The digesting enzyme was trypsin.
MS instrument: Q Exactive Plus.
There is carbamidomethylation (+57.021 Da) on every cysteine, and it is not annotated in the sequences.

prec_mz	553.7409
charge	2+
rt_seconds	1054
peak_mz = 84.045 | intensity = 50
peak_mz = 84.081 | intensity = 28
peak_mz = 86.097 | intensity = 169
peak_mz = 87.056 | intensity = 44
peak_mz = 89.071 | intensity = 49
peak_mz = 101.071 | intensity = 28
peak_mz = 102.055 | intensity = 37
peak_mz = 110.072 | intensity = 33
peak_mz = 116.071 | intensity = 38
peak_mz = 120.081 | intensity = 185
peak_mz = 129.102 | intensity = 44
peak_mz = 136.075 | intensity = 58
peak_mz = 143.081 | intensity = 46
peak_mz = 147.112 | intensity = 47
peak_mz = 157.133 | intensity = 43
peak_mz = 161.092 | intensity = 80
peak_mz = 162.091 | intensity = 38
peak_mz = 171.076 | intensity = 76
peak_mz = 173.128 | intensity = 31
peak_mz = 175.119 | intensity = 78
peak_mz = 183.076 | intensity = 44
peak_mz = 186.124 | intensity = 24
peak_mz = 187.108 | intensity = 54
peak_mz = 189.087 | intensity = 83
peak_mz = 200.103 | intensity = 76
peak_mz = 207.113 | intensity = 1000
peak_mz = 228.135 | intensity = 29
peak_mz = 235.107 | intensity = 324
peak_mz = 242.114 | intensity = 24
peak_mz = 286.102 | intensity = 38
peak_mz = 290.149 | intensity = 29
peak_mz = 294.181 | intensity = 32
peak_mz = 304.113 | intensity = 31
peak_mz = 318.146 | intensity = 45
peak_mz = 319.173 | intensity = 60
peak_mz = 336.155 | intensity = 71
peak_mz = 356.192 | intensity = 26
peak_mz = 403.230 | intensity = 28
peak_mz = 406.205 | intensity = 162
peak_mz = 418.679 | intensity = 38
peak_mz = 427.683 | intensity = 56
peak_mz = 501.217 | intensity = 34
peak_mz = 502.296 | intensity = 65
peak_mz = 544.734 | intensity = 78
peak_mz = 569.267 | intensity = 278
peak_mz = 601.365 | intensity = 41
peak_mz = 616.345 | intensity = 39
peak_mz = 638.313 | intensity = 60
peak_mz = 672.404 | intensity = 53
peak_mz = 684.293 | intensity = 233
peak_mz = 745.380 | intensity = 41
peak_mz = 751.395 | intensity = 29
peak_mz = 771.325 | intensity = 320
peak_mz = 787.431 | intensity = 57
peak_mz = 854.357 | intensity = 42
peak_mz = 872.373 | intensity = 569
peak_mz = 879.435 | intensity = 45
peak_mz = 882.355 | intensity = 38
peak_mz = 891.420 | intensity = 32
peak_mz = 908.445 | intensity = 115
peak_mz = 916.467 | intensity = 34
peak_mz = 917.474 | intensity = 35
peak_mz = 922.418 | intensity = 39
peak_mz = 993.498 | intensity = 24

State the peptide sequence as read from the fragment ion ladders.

The precursor's neutral mass is 1105.467 Da, given m/z 553.7409 and charge 2+.

y ions read from the C-terminal end; the starting point is water plus a proton (19.018):
y1 175.119: +156.101 = R
y3 319.173: +144.054 = possibly G + S
y4 406.205: +87.032 = S
y5 569.267: +163.062 = Y
y6 684.293: +115.026 = D
y7 771.325: +87.032 = S
y8 872.373: +101.048 = T
Delta mass, final y ion to intact peptide (MH+): 234.10 = possibly A + Y, or F + S, or H + P

b fragments, read from the N-terminus, starting with one proton (1.007):
b2 235.107: +234.100 = possibly A + Y, or F + S, or H + P
b3 336.155: +101.048 = T

The steps fix (234.100 Da)TSDYS(144.054 Da)R, where a mass stands for residues that they leave open.

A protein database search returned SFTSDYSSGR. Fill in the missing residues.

234.100 Da is SF, whose residues add up to 234.100.
144.054 Da is SG, whose residues add up to 144.053.
Total: 1105.468 Da calculated, 1105.467 Da from the precursor.

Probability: 99%
Fragment ions: 207.11: a2, 872.37: y8, 235.11: b2, 771.33: y7, 569.27: y5, 684.29: y6, 120.08: Imm-F, 406.21: y4, 544.73: precursor-H2O^2, 175.12: y1, 336.16: b3, 319.17: y3, 136.08: Imm-Y, 427.68: y8-H2O^2, 318.15: b3-H2O, 854.36: y8-H2O, 286.10: TSD-H2O internal, 501.22: y9-H2O^2, 304.11: TSD internal
Another precursor seems to contribute: STEDAVVVER (2+, m/z 552.78): 189.09: b2, 403.23: y3, 502.30: y4, 601.37: y5, 672.40: y6, 787.43: y7, 916.47: y8